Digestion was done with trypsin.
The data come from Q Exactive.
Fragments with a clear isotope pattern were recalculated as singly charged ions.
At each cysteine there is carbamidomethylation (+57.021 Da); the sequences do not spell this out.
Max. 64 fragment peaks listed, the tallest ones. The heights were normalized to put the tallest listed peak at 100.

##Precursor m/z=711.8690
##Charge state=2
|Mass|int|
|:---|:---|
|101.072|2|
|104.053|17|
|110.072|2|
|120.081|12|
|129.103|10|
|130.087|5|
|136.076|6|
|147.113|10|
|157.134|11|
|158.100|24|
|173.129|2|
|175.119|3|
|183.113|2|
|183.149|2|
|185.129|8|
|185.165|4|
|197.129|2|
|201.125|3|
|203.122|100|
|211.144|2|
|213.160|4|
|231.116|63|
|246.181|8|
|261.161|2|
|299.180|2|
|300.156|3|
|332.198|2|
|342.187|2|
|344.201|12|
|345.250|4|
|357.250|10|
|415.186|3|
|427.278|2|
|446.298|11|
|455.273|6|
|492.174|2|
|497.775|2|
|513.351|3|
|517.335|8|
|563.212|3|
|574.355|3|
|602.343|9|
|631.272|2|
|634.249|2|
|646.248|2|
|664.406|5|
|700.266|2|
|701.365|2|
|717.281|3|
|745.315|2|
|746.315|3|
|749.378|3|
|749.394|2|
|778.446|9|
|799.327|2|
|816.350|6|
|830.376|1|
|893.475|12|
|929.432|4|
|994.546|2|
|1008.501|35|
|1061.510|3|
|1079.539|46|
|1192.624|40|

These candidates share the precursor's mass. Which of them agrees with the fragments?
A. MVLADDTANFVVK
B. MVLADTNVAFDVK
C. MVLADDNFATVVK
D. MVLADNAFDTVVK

Best fit: C

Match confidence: 99%
Fragment assignments: 104.053 is imm. M | 120.081 is imm. F | 129.103 is y1-H2O | 130.087 is y1-NH3 | 147.113 is y1 | 157.134 is internal LA-CO | 173.129 is internal TV-CO | 183.113 is internal TV-H2O | 185.129 is internal LA | 185.165 is internal VL-CO | 201.125 is internal TV | 203.122 is a2 | 213.160 is internal VL | 231.116 is b2 | 246.181 is y2 | 300.156 is internal LAD | 344.201 is b3 | 345.250 is y3 | 415.186 is internal LADD | 446.298 is y4 | 492.174 is internal DDNF | 517.335 is y5 | 664.406 is y6 | 778.446 is y7 | 893.475 is y8 | 1008.501 is y9 | 1079.539 is y10 | 1192.624 is y11